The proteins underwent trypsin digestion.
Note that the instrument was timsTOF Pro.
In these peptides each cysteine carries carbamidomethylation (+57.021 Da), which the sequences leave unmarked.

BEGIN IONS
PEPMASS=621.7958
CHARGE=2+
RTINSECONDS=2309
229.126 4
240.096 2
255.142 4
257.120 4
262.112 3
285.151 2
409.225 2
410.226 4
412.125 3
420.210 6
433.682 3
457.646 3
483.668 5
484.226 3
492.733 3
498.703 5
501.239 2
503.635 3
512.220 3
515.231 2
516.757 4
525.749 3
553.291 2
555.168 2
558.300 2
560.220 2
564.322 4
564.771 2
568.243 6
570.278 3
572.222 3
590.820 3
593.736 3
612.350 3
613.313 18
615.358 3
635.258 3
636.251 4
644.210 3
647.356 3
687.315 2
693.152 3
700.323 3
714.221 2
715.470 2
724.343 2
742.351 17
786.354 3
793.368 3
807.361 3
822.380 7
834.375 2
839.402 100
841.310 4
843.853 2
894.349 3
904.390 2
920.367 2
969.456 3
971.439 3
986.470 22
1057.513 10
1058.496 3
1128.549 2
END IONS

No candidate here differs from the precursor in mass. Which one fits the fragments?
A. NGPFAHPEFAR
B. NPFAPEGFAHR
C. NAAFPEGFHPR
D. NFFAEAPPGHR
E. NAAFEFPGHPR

Choice C, NAAFPEGFHPR. Tally of matched b and y ions: 1 for A, 1 for B, 13 for C, 1 for D and 9 for E.

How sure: 99%
Explained peaks:
229.126: a3
240.096: b3-NH3
255.142: y2-NH3
257.120: b3
409.225: y3
420.210: y7²⁺
484.226: b5-NH3
501.239: b5
525.749: b10-H2O²⁺
564.771: y10²⁺
568.243: int PEGFH
613.313: y5
687.315: b7
724.343: y6-H2O
742.351: y6
822.380: y7-NH3
834.375: b8
839.402: y7
969.456: y8-NH3
971.439: b9
986.470: y8
1057.513: y9
1128.549: y10